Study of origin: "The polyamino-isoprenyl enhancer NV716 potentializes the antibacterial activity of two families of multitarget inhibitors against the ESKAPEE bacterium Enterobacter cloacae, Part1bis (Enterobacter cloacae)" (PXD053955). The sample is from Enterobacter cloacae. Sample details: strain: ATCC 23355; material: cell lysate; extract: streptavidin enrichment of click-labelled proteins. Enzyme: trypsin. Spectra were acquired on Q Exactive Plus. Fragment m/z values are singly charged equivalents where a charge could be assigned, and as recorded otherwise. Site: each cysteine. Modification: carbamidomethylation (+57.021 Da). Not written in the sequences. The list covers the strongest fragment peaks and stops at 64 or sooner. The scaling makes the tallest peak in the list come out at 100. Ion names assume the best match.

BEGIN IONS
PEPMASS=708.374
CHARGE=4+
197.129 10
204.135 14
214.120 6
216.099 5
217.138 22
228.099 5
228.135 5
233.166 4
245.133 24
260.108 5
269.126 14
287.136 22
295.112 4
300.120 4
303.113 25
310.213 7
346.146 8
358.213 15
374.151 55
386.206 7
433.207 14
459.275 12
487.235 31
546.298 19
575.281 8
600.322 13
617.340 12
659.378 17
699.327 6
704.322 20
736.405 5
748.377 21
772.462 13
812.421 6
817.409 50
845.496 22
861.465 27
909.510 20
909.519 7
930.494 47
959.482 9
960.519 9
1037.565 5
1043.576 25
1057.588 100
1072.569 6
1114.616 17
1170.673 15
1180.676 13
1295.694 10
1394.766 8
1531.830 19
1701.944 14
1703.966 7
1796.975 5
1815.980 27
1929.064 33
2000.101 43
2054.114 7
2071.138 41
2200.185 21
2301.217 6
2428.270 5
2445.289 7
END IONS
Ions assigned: 204.135 y2 +GK, 433.207 y5 +GGD, 659.378 y7 +LL, 772.462 y8 +L, 909.519 y9 +H, 1180.676 y12 +GTL, 1295.694 y13 +D, 1394.766 y14 +V, 1531.830 y15 +H, 1701.944 y17 +GL, 1815.980 y18 +N, 1929.064 y19 +L, 2000.101 y20 +A, 2071.138 y21 +A, 2200.185 y22 +E, 2301.217 y23 +T, 2445.289 y25 +GS, 287.136 b3 +ATN, 386.206 b4 +V, 2054.114 y21-NH3, 2428.270 y25-NH3, 269.126 b3-H2O, 358.213 a4, 228.135 LGG internal
Likeliest peptide: ATNVGSTEAALNGLHVDGTLHLLLGGDGK, very high
Modifications: none
Formula: C121H200N36O42
Backbone bonds with an ion: 18 of 28
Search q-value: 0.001
Neutral mass: 2829.467 Da